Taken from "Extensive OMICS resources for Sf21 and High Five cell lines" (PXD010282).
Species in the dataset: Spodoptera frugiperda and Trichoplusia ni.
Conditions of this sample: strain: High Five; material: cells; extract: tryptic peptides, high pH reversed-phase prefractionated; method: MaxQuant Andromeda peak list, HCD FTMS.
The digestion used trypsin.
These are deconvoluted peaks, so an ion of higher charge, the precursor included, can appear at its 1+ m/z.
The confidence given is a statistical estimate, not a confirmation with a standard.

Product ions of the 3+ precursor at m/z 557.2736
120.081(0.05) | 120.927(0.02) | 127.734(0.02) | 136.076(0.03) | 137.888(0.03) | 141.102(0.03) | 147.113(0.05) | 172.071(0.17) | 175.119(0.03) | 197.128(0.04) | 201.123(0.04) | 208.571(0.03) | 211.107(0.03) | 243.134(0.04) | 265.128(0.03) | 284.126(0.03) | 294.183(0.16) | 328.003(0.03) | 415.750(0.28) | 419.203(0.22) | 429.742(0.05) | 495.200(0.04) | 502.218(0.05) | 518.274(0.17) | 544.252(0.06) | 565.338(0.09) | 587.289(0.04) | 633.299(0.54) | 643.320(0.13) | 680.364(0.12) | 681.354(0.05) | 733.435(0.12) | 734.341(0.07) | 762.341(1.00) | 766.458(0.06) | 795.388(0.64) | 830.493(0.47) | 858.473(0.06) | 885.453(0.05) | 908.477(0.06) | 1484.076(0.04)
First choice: RFDVDELDDSALFK - 0.99
Molecular formula: C74H112N18O26 | Share of listed intensity explained: 59% | Bond coverage: 9 of 13 | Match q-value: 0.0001 | Source protein: Protein ECT2 isoform X1 (LOC113492724, A0A7E5VCW9) | Position in protein: 690-703 | Observed mass: 1668.799 Da
Peak assignments: 120.081 [imm F], 147.113 [y1], 243.134 [internal EL], 294.183 [y2], 419.203 [b3], 518.274 [b4], 565.338 [y5], 633.299 [b5], 680.364 [y6], 762.341 [b6], 795.388 [y7], 908.477 [y8]